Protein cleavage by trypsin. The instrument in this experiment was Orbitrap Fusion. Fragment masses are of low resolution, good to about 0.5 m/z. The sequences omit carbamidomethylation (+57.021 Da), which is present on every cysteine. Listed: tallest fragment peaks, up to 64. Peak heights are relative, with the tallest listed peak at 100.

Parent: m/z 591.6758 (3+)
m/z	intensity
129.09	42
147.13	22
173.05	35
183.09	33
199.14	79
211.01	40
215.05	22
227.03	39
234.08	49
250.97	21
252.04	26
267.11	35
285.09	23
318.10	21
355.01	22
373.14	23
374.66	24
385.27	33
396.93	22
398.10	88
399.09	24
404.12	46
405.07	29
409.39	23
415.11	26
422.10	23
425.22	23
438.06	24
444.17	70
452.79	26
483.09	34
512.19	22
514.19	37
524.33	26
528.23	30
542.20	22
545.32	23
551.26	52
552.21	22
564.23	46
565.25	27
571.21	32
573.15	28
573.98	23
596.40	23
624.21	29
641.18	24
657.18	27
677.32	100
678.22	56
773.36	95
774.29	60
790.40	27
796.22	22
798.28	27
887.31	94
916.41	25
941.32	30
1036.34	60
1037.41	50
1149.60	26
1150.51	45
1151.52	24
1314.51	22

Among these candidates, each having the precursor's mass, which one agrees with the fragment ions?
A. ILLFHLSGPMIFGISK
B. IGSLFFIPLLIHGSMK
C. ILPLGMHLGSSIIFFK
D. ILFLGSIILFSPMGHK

A; ILLFHLSGPMIFGISK. Count of matched b and y ions: 10 for A, 3 for B, 4 for C and 6 for D.

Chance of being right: 0.99
Peak annotations:
129.09: y1-H2O
147.13: y1
199.14: a2
227.03: b2
234.08: y2
398.10: y7^2
404.12: y4
551.26: y5
552.21: y5 13C
624.21: b5
1036.34: y10
1037.41: y10 13C
1149.60: y11